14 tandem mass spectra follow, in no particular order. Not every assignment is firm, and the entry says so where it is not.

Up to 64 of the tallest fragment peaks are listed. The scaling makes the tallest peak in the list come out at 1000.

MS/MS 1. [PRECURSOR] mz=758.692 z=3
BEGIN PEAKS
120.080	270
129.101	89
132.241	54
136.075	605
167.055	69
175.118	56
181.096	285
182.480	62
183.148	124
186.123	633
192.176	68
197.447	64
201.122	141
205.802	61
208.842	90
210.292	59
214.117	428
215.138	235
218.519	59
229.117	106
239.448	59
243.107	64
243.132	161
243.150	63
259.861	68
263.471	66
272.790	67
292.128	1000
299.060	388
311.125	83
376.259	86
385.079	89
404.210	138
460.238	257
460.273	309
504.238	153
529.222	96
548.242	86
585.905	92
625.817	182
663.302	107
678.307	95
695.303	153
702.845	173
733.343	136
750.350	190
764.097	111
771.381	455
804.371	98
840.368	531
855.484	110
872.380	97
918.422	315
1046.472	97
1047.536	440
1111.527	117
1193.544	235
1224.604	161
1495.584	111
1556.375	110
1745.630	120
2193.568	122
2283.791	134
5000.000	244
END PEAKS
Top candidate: NVEADIDNPLFQNATQQNDK
Confidence: good, 90%
Close rivals: none close
Assignments: 120.080 immonium F, 129.101 y1-H2O, 186.123 a2, 214.117 b2, 504.238 y4, 529.222 b5, 733.343 y6, 918.422 y8, 1046.472 y9, 1193.544 y10

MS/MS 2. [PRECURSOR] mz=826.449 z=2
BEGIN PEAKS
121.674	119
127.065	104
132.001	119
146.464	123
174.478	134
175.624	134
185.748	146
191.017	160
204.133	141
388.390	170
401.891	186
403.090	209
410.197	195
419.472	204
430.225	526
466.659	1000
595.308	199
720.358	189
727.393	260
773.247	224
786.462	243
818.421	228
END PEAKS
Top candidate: LAIELGDNVPSLPEGK
Confidence: tentative, 60%
Close rivals: none close
Assignments: 204.133 y2, 430.225 y4, 727.393 y7

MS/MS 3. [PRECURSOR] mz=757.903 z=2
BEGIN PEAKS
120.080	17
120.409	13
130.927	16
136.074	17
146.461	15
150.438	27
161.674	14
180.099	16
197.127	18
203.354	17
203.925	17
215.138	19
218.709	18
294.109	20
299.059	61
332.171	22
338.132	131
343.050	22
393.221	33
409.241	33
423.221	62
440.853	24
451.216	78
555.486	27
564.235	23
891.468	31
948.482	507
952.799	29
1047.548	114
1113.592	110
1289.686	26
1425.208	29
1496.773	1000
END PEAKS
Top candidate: QPELVGSNPTVAFR
Confidence: good, 90%
Close rivals: none close
Assignments: 120.080 immonium F, 338.132 b3-NH3, 393.221 y3, 451.216 b4-NH3, 891.468 y8, 948.482 y9, 1047.548 y10, 1289.686 y12

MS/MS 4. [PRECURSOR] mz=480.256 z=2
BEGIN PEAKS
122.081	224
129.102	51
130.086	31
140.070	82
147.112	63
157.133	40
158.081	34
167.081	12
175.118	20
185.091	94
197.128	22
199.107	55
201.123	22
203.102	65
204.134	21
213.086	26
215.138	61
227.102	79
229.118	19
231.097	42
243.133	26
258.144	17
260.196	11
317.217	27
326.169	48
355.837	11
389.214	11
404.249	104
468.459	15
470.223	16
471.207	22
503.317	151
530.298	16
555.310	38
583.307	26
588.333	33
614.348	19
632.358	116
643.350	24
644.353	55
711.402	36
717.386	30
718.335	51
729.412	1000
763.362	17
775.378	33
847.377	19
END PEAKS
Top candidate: ETPEVSGLK
Confidence: firm, 99%
Close rivals: none close
Assignments: 129.102 y1-H2O, 130.086 y1-NH3, 147.112 y1, 199.107 internal TP, 201.123 internal EV-CO, 203.102 a2, 213.086 b2-H2O, 227.102 internal PE, 229.118 internal EV, 231.097 b2, 258.144 internal SGL, 260.196 y2, 317.217 y3, 326.169 internal PEV, 404.249 y4, 470.223 internal PEVSG, 503.317 y5, 583.307 internal PEVSGL, 614.348 y6-H2O, 632.358 y6, 711.402 y7-H2O, 729.412 y7

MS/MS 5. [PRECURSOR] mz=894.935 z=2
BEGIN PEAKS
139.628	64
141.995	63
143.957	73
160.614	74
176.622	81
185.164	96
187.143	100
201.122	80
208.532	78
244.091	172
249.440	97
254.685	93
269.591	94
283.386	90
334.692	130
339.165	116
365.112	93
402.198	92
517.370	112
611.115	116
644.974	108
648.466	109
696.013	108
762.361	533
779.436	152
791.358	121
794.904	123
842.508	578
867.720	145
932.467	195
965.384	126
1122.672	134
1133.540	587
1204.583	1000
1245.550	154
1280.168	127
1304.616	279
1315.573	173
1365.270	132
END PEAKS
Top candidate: ENIDIANSAVLTDEER
Confidence: good, 90%
Close rivals: none close
Assignments: 244.091 b2, 339.165 b3-H2O, 762.361 y6, 932.467 y8, 1133.540 y10, 1204.583 y11

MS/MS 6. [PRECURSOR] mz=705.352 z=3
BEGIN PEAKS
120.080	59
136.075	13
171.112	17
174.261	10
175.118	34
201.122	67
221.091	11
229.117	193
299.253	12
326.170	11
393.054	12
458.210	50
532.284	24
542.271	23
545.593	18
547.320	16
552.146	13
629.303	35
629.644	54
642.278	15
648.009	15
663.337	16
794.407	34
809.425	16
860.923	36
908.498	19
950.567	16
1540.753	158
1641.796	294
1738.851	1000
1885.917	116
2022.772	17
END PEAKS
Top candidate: VEFPTQSNNFSFSLANRR
Confidence: good, 90%
Close rivals: none close
Assignments: 120.080 immonium F, 175.118 y1, 201.122 a2, 229.117 b2, 642.278 internal PTQSNN, 663.337 y11++, 860.923 y15-H2O++, 1540.753 y13, 1641.796 y14, 1738.851 y15, 1885.917 y16

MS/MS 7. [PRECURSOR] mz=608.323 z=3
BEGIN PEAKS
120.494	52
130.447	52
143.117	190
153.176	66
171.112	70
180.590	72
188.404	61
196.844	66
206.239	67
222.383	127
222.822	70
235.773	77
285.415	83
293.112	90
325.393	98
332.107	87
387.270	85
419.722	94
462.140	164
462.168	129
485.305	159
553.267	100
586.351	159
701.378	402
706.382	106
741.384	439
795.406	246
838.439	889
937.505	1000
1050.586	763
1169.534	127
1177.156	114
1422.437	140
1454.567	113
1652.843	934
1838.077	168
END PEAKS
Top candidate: GITADESVIVHDTPALGK
Confidence: good, 90%
Close rivals: none close
Assignments: 143.117 a2, 171.112 b2, 332.107 internal DES, 419.722 y8++, 485.305 y5, 586.351 y6, 701.378 y7, 838.439 y8, 937.505 y9, 1050.586 y10, 1652.843 y16

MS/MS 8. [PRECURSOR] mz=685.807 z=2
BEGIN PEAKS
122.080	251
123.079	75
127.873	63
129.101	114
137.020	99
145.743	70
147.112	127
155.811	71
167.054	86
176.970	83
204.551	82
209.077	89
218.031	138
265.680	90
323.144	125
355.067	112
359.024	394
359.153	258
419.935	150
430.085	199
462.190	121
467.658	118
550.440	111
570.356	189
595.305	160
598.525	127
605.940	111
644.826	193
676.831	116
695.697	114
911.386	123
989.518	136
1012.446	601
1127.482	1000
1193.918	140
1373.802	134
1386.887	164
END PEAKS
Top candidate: SGVDTDSNFTAEK
Confidence: good, 90%
Close rivals: none close
Assignments: 129.101 y1-H2O, 147.112 y1, 359.153 b4, 595.305 y5, 1012.446 y9, 1127.482 y10

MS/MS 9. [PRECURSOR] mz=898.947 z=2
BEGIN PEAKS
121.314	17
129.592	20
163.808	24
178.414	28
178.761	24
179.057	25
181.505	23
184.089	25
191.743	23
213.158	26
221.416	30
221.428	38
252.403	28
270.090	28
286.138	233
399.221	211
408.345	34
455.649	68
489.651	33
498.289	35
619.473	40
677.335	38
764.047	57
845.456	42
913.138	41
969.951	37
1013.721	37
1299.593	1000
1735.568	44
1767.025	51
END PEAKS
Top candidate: ADVLVPDIFWDYTSR
Confidence: tentative, 60%
Close rivals: none close
Assignments: 213.158 internal VL, 286.138 b3, 399.221 b4, 498.289 b5, 1299.593 y10

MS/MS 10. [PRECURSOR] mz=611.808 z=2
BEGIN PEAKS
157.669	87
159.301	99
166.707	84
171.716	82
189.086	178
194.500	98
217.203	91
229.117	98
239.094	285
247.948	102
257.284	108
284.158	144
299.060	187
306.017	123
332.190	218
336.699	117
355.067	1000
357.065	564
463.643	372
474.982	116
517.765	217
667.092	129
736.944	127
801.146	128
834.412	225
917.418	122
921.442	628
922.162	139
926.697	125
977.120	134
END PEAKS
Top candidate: STLSNQM(ox)IGQK
Confidence: good, 90%
Close rivals: none close
Assignments: 189.086 b2, 284.158 b3-H2O, 332.190 y3, 517.765 y9++, 834.412 y7, 921.442 y8

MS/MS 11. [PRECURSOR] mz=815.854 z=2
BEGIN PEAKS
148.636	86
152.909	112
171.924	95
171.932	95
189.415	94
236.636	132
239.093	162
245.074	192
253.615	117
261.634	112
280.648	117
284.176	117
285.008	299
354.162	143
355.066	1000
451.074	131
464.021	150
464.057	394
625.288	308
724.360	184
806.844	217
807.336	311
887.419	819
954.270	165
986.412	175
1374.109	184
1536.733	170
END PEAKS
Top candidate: GNQEEDAYVFDTSR
Confidence: tentative, 60%
Close rivals: none close
Assignments: 625.288 y5, 724.360 y6, 806.844 precursor-H2O++, 807.336 precursor-NH3++, 887.419 y7

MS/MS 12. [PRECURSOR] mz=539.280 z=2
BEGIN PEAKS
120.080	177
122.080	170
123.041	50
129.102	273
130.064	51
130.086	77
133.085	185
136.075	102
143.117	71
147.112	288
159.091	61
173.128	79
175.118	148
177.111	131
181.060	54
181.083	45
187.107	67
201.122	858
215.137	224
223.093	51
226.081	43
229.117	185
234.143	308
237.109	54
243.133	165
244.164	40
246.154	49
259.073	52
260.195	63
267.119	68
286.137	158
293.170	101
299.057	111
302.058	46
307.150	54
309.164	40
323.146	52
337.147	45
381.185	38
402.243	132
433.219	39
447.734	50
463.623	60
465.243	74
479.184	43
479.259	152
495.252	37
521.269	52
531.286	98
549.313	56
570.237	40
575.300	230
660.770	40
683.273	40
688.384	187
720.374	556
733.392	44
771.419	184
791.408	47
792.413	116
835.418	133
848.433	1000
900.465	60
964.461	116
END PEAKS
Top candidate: IEM(ox)IGELEK
Confidence: good, 90%
Close rivals: none close
Assignments: 129.102 y1-H2O, 130.086 y1-NH3, 147.112 y1, 215.137 a2, 243.133 b2, 575.300 y5, 688.384 y6, 771.419 y7-CH4SO, 835.418 y7, 900.465 y8-CH4SO, 964.461 y8
Likely also present: DLGAGNFGVAR/2 at m/z 538.78, with 175.118 y1, 229.117 b2, 246.154 y2, 286.137 b3, 402.243 y4, 549.313 y5, 720.374 y7, 791.408 y8, 848.433 y9

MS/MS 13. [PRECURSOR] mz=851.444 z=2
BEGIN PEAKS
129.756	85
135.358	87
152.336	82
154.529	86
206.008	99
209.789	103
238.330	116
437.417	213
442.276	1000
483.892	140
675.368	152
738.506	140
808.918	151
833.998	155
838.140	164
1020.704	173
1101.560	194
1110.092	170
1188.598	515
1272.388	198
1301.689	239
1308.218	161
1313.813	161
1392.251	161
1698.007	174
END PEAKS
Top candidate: DSVVLSGGPDYAVPLGR
Confidence: good, 90%
Close rivals: none close
Assignments: 442.276 y4, 1101.560 y11, 1188.598 y12, 1301.689 y13

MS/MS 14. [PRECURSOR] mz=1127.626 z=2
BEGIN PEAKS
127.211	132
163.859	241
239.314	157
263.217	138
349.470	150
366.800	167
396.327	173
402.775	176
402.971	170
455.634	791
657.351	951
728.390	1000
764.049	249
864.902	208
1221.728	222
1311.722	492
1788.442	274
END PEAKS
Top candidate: VAIFDVGQLIGQATIAPINADK
Confidence: tentative, 60%
Close rivals: none close
Assignments: 657.351 y6, 728.390 y7, 1311.722 y13

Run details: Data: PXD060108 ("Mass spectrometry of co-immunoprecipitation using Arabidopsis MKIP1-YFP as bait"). Sample origin: Arabidopsis thaliana. Digestion enzyme: trypsin. Analysis was carried out on Q Exactive. Peaks come from MaxQuant's processed lists, in which most multiply charged fragments are given as 1+.